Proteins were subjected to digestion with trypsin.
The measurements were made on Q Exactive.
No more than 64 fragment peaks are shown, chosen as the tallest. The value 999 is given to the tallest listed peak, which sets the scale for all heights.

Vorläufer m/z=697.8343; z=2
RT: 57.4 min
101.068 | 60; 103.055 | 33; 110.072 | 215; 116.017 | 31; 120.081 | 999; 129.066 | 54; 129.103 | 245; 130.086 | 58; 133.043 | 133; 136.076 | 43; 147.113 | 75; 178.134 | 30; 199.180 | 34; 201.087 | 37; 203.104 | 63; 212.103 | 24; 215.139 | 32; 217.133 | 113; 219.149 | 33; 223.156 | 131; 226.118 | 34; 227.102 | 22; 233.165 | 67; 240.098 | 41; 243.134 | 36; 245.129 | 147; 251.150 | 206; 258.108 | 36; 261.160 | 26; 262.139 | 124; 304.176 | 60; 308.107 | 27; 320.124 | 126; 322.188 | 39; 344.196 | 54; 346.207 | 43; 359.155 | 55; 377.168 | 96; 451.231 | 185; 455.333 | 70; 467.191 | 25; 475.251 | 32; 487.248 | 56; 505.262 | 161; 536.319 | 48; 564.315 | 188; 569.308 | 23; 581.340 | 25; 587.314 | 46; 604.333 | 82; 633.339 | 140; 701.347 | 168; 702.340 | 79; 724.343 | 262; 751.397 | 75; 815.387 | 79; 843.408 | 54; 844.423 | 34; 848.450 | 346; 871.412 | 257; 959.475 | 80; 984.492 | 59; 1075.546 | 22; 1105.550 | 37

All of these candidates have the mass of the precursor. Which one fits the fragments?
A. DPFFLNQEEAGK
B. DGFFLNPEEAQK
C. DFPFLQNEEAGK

DGFFLNPEEAQK (B). Matched b and y fragment ions: 1 for A, 8 for B and 1 for C.

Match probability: 0.99
Matched peaks: 147.113 -> y1, 346.207 -> y3, 475.251 -> y4, 701.347 -> y6, 815.387 -> y7, 1075.546 -> y9, 320.124 -> b3, 467.191 -> b4, 129.103 -> y1-H2O, 130.086 -> y1-NH3, 120.081 -> imm. F
Apparently also in the isolation window: HLAEIC[+57.0215]FLEQPFVKDDK, charge 3, m/z 697.02; its peaks: 251.150 -> b2, 262.139 -> y2, 322.188 -> b3, 377.168 -> y3, 451.231 -> b4, 505.262 -> y4, 564.315 -> b5, 604.333 -> y5, 724.343 -> b6, 751.397 -> y6, 848.450 -> y7, 871.412 -> b7, 984.492 -> b8, 1105.550 -> y9